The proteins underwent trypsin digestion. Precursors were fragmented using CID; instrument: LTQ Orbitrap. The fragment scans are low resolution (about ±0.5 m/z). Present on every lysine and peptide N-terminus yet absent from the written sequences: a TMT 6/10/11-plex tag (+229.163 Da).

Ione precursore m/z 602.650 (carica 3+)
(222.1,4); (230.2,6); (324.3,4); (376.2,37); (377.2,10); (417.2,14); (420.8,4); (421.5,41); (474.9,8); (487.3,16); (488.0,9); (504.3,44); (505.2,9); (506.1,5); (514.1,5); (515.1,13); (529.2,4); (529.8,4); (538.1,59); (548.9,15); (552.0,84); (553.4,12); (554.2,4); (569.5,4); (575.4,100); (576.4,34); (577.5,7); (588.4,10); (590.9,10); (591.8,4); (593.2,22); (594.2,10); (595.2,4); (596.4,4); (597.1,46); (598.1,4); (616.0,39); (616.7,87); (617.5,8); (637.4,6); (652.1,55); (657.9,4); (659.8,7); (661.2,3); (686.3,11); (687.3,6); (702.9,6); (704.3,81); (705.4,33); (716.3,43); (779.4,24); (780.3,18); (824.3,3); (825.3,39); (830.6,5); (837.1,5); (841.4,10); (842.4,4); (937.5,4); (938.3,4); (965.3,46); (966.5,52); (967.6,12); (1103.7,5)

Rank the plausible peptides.
FSEWWHEAQK (secure)

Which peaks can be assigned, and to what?
376.2 (y1); 421.5 (y5²⁺); 487.3 (y2-NH3); 504.3 (y2); 505.2 (y2 13C); 552.0 (b6²⁺); 575.4 (y3); 576.4 (y3 13C); 593.2 (b3); 594.2 (b3 13C); 616.7 (b7²⁺); 652.1 (b8²⁺); 686.3 (y4-H2O); 704.3 (y4); 705.4 (y4 13C); 716.3 (b9²⁺); 779.4 (b4); 841.4 (y5); 842.4 (y5 13C); 965.3 (b5)

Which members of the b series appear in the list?
b3, b4, b5, b6, b7, b8 and b9.

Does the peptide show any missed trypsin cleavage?
None were missed.